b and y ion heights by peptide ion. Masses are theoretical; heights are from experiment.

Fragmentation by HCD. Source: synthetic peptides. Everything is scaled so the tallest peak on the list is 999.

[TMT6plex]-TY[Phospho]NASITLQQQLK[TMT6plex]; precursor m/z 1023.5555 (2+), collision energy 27
331.218 <140> (b1)
376.276 <999> (y1)
489.360 <330> (y2)
574.248 <90> (b2)
617.418 <270> (y3)
688.290 <200> (b3)
745.477 <280> (y4)
759.328 <230> (b4)
846.360 <120> (b5)
873.536 <320> (y5)
959.444 <340> (b6)
986.620 <200> (y6)
1060.491 <70> (b7)
1087.667 <529> (y7)
1173.575 <120> (b8)
1200.751 <120> (y8)
1287.783 <140> (y9)
1301.634 <140> (b9)
1358.820 <50> (y10)
1429.693 <60> (b10)
1557.751 <90> (b11)
1670.835 <110> (b12)

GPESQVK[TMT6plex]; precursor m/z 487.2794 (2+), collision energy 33
155.081 <230> (b2)
284.124 <160> (b3)
371.156 <50> (b4)
376.276 <959> (y1)
458.769 <50> (y6++)
475.344 <999> (y2)
603.403 <170> (y3)
690.435 <340> (y4)
819.477 <110> (y5)

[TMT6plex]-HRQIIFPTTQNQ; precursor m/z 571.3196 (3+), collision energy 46
147.076 <290> (y1)
261.119 <110> (y2)
262.169 <160> (b2++)
326.198 <410> (b3++)
367.229 <60> (b1)
382.740 <689> (b4++)
439.282 <999> (b5++)
512.816 <779> (b6++)
523.330 <80> (b2)
561.343 <130> (b7++)
611.867 <90> (b8++)
651.389 <80> (b3)
662.390 <30> (b9++)
764.473 <150> (b4)
877.557 <210> (b5)
1024.625 <110> (b6)

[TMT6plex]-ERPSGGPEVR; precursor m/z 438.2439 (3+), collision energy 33
175.119 <639> (y1)
250.645 <60> (y4++)
258.161 <60> (b2++)
274.187 <639> (y2)
403.230 <60> (y3)
407.224 <360> (b6++)
455.751 <90> (b7++)
500.283 <50> (y4)
520.272 <999> (b8++)
557.304 <60> (y5)
569.806 <60> (b9++)
614.326 <200> (y6)
701.358 <140> (y7)
798.410 <70> (y8)